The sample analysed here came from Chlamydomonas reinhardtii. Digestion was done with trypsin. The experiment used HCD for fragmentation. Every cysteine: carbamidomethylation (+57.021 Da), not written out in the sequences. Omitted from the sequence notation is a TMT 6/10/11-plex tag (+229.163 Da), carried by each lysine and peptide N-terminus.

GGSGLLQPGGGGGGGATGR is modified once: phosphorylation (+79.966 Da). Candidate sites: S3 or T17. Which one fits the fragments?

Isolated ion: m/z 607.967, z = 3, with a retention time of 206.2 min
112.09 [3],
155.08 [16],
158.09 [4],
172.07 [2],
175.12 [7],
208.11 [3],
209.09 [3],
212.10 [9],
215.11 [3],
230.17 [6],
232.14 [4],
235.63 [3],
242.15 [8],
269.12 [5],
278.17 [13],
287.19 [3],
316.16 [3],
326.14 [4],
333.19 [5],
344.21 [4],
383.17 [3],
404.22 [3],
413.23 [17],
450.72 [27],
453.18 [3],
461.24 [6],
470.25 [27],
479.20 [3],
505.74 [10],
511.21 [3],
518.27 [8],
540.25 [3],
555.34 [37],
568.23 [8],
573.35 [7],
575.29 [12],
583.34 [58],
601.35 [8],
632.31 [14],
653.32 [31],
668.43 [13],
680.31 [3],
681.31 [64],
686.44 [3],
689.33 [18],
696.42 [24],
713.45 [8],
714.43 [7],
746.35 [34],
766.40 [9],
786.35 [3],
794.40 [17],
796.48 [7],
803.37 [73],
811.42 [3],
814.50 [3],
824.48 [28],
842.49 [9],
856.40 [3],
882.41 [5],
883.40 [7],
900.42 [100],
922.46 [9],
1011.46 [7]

Take b5 at 681.31, y11 at 803.37 and y12 at 900.42: this evidence fits S3 and not T17. Localized to S3: GGS[+79.9663]GLLQPGGGGGGGATGR.

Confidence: very strong, 99%
Annotation: y1 at 175.12, y2 at 232.14, y3 at 333.19, y4 at 404.22, y5 at 461.24, y6 at 518.27, y7 at 575.29, y8 at 632.31, y9 at 689.33, y10 at 746.35, y11 at 803.37, y12 at 900.42, y12(2+) at 450.72, b1 at 287.19, b2 at 344.21, b3 at 511.21, b4 at 568.23, b5 at 681.31, b6 at 794.40, b7 at 922.46, y1-NH3 at 158.09, y2-NH3 at 215.11, y3-NH3 at 316.16, y11-NH3 at 786.35, y12-H2O at 882.41, y12-NH3 at 883.40, y13-NH3 at 1011.46, y13-H2O(2+) at 505.74, b3-H3PO4 at 413.23, b4-H3PO4 at 470.25, b5-H3PO4 at 583.34, b6-H3PO4 at 696.42, b7-H3PO4 at 824.48, a5 at 653.32, a6 at 766.40, int PG at 155.08, int GGG at 172.07, int PGG at 212.10, int LQ at 242.15, int PGGG at 269.12, int PGGGG at 326.14, int PGGGGG at 383.17, immonium R-NH3 at 112.09, cleaved tag at 230.17